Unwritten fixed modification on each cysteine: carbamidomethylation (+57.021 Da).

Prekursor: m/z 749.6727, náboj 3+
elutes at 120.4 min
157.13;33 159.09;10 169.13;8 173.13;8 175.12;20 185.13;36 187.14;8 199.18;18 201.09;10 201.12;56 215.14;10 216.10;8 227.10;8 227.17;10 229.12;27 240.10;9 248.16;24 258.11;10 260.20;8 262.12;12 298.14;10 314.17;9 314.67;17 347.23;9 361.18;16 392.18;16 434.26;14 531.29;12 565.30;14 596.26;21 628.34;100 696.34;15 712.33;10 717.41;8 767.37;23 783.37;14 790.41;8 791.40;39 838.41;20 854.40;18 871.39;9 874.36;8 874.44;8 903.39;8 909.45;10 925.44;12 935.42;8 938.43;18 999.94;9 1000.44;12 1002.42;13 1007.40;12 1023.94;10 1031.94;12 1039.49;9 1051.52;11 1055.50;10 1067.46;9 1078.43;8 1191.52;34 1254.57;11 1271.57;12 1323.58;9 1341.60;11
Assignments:
mz,ion
157.13,a2
185.13,b2
248.16,y2
314.17,b3
347.23,y3
434.26,y4
565.30,y5
596.26,b10²⁺
696.34,y6
767.37,y7
838.41,y8
871.39,y16-CH4SO²⁺
903.39,y16²⁺
909.45,y9
999.94,y18-CH4SO²⁺
1000.44,y18-CH4SO²⁺ iso1
1031.94,y18²⁺
1067.46,y19²⁺
1191.52,b10
Matches:
* LAEQAERYDDM[Oxidation]AAAMMSVTK (50%)
* LAEQAERYDDMAAAM[Oxidation]MSVTK (50%)
Organism: Sparus aurata
Precursor neutral mass: 2245.996 Da

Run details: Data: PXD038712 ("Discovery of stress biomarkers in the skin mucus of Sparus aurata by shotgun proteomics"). The biological material was derived from Sparus aurata. Recorded for this sample: material: skin mucus; treatment: hypoxia. Digestion was done with trypsin. Source instrument: Q Exactive.